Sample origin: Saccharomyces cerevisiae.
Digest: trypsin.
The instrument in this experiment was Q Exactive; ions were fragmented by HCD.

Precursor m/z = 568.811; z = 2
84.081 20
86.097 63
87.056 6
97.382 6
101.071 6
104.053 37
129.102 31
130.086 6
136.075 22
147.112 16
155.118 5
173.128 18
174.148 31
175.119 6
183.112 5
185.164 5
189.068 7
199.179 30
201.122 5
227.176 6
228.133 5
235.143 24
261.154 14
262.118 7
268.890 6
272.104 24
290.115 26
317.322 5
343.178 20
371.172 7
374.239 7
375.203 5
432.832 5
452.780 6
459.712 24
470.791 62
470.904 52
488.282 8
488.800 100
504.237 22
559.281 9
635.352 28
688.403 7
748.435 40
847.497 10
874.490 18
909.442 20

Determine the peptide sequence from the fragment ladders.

Neutral precursor mass: 1135.607 Da, from m/z 568.811 at charge 2+.

y series | from C-terminus | start H2O + H+ (19.018):
y1 147.112: +128.094 = K
y2 261.154: +114.042 = N
y3 374.239: +113.085 = L/I
y4 488.282: +114.043 = N
y5 635.352: +147.070 = F
y6 748.435: +113.083 = L/I
y7 847.497: +99.062 = V
Beyond the last y ion, up to the whole peptide (MH+): 289.12 = residues not identified by this step

We read the b series from the N-terminus, starting from a proton (1.007):
b2 189.068: +188.061 = a gap that could be G + M, or S + T
b3 290.115: +101.047 = T

Putting the steps together: [gap 188.061]TVLFNLNK. This is not a full sequence. L = Leu or Ile.

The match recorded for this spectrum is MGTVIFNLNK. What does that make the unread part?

MG accounts for the 188.061 gap (calc. 188.062).
Its calculated mass is 1135.606 Da, and the precursor gives 1135.607.

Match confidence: almost certain
Annotated peaks: 147.112 is y_1 +K, 261.154 is y_2 +N, 374.239 is y_3 +L, 488.282 is y_4 +N, 635.352 is y_5 +F, 748.435 is y_6 +I, 847.497 is y_7 +V, 189.068 is b_2 +MG, 290.115 is b_3 +T, 129.102 is y_1-H2O, 130.086 is y_1-NH3, 272.104 is b_3-H2O, 371.172 is b_4-H2O, 262.118 is a_3, 375.203 is internal IFN, 84.081 is immonium K-NH3, 86.097 is immonium L/I, 87.056 is immonium N, 104.053 is immonium M